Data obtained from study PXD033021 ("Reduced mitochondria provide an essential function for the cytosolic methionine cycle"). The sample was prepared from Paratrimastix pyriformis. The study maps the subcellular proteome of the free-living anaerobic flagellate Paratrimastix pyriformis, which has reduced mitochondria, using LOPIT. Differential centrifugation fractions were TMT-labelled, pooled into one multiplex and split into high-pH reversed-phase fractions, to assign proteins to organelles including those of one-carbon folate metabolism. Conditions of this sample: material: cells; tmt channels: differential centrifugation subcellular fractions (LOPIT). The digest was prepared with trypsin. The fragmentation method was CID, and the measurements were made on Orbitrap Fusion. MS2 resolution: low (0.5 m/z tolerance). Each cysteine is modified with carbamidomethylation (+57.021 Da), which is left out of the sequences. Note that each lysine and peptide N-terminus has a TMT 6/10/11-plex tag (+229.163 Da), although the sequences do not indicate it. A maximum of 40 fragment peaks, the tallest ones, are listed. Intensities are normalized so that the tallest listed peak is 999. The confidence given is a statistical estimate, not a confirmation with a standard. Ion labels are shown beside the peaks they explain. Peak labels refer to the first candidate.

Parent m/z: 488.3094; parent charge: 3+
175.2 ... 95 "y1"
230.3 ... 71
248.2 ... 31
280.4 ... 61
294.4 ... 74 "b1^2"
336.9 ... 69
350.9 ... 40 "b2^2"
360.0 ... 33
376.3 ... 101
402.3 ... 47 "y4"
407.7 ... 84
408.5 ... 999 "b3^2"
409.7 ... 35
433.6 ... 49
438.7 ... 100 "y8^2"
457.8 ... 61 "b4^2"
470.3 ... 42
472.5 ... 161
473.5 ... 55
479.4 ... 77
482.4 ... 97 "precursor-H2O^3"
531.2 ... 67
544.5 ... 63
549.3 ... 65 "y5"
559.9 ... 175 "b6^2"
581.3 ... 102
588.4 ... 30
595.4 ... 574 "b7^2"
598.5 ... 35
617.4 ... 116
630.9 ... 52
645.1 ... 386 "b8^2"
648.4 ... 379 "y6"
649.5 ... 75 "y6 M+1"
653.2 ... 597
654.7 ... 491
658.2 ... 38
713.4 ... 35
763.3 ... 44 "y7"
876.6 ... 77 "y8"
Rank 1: KIDVFGAVR 99%
Modified residues: only the fixed ones; Molecular formula: C62[13C]8H117N15[15N]2O16; Calculated monoisotopic mass: 1461.9073 Da; Error: -0.7 ppm; Cleavages seen: 8 of 8; Source protein: Wiskott-Aldrich syndrome protein (PAPYR_4747, A0ABQ8UJ31); Species: Paratrimastix pyriformis; Neutral mass: 1461.906 Da